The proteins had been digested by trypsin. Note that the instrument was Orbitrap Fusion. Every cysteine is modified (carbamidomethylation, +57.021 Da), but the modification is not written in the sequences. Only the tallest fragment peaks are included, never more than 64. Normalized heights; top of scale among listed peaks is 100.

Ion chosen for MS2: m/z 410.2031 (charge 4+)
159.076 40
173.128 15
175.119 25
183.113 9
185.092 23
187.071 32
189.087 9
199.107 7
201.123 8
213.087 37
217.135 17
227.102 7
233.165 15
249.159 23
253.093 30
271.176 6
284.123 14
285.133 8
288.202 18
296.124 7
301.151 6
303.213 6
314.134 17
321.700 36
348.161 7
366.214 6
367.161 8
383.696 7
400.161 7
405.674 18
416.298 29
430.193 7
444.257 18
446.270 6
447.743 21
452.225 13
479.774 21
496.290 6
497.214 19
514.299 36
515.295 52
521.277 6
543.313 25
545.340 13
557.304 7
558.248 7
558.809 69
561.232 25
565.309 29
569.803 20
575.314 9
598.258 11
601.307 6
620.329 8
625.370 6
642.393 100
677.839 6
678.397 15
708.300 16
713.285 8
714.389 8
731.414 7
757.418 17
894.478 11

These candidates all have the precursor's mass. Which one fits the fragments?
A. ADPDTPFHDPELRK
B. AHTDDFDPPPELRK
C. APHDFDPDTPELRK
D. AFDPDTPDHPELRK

It is A, ADPDTPFHDPELRK.

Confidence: 99%
Interpreted peaks: 159.08 a2, 187.07 b2, 284.12 b3, 296.12 int. PDT-H2O, 303.21 y2, 314.13 int. PDT, 321.70 y5++, 400.16 int. FHD, 416.30 y3, 447.74 y7++, 452.23 y11+++, 496.29 int. PELR, 497.21 int. PFHD, 521.28 y8++, 545.34 y4, 569.80 y9++, 620.33 y10++, 625.37 y5-NH3, 642.39 y5, 677.84 y11++, 757.42 y6, 894.48 y7